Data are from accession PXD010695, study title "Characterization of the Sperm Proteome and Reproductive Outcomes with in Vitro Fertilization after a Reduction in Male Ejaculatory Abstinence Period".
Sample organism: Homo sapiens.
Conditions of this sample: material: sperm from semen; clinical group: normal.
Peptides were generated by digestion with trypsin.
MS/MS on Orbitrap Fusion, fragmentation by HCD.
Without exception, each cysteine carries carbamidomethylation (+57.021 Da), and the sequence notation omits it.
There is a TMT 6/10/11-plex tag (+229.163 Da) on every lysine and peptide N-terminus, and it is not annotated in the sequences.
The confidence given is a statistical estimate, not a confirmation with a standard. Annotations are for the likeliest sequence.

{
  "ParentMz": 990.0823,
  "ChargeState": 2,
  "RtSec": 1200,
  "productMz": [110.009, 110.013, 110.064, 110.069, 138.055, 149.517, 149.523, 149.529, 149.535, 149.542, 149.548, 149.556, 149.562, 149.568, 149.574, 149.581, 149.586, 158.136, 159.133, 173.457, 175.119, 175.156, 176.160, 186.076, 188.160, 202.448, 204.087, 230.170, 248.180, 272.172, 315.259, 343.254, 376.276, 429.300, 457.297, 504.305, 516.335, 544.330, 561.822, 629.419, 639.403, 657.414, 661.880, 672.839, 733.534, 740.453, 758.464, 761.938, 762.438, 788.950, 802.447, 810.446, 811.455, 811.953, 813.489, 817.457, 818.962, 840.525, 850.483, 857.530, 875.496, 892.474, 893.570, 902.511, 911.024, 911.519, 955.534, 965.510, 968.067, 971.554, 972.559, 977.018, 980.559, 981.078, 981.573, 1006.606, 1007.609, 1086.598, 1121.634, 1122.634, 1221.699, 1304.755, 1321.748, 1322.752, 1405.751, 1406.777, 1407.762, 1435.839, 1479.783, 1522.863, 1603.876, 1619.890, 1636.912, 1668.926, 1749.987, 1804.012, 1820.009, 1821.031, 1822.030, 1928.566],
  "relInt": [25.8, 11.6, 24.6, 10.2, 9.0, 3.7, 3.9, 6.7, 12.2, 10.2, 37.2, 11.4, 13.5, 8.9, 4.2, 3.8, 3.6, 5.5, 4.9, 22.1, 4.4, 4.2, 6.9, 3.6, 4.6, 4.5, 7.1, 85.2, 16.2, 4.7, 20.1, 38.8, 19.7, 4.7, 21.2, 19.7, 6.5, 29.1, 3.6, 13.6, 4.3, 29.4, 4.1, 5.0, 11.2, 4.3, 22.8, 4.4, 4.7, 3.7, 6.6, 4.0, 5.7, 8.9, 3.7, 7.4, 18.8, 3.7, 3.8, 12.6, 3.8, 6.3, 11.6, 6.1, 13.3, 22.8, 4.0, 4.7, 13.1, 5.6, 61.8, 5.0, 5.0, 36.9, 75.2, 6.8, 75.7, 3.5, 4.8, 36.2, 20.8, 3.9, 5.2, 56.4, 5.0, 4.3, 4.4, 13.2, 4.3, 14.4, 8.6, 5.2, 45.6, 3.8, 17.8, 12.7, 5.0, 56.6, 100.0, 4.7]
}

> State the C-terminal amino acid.
K = lysine.

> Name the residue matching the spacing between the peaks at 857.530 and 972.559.
The residue matching the gap of 115.029 is aspartate (D), residue mass 115.027.

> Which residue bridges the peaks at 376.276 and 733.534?
Delta = 357.258; match: lysine (K) with a TMT 6/10/11-plex tag (residue mass 357.258).

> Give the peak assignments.
whole tag	230.170
a(1)	315.259
b(1)	343.254
y(1)	376.276
a(2)	429.300
b(2)	457.297
a(3)	516.335
b(3)	544.330
y(5)^2+	561.822
a(4)	629.419
b(4)-18	639.403
b(4)	657.414
y(7)^2+	661.880
y(2)	733.534
b(5)-18	740.453
b(5)	758.464
y(9)^2+	761.938
y(9)^2+ isotope	762.438
b(10)^2+	802.447
y(10)-17^2+	810.446
y(10)^2+	818.962
b(6)	857.530
y(3)	893.570
b(7)-17	955.534
b(7)	972.559
precursor-18^2+	981.078
precursor-17^2+	981.573
y(4)	1007.609
b(8)	1086.598
y(5)	1122.634
y(6)	1221.699
y(7)	1322.752
y(8)	1435.839
y(9)	1522.863
b(10)	1603.876
y(10)-17	1619.890
y(10)	1636.912

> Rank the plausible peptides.
INSITVDNCKK - very strong

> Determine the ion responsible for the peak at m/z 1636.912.
At m/z 1636.912 the ion is y(10), which denotes the last 10 residues (NSITVDNCKK), charge 1+.

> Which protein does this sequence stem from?
Adenylyl cyclase-associated protein 1 (CAP1, Q01518), residues 367 to 377.

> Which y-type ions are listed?
y1, y2, y3, y4, y5, y6, y7, y8, y9 and y10.